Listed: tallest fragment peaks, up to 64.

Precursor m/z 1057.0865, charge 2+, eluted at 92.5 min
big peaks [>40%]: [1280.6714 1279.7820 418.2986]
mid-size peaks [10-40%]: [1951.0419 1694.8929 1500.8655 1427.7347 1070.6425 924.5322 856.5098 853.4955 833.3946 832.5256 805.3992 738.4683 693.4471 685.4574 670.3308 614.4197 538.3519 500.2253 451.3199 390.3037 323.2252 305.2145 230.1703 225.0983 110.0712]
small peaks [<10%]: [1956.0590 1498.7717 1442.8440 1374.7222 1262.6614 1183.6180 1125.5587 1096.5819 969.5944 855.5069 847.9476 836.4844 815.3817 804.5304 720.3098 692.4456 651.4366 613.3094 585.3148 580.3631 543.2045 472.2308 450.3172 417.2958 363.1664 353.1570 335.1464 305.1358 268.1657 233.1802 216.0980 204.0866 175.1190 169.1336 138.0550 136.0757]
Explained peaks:
- y1, 451.3199
- y2, 580.3631
- y3, 693.4471
- y4, 856.5098
- y5, 969.5944
- y6, 1070.6425
- y10, 1500.8655
- b2, 225.0983
- b3, 353.1570
- b4, 500.2253
- b5, 613.3094
- b6, 670.3308
- b7, 833.3946
- b3-18, 335.1464
- b7-18, 815.3817
- a4, 472.2308
- a5, 585.3148
- a7, 805.3992
- internal SQF, 363.1664
- imm H, 110.0712
- imm Y, 136.0757
- tag ion, 305.2145
First choice: HSQFIGYPITLYLEK[TMTpro]
Conf.: 99%
Modifications: a TMTpro tag on K15
Molecular formula: C95[13C]7H154N20[15N]2O26
Intensity explained: 31%
Bond coverage: 12 of 14
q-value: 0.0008
Order taken from the database: H1-S2, P8-I9

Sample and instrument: Material from Rattus norvegicus was analysed. The sample: material: hippocampus; time: young adult (8 weeks old at start); tmt mix: ethanol gavage and water gavage rats; fraction: 9. The proteins had been digested by trypsin. The instrument in this experiment was Q Exactive HF.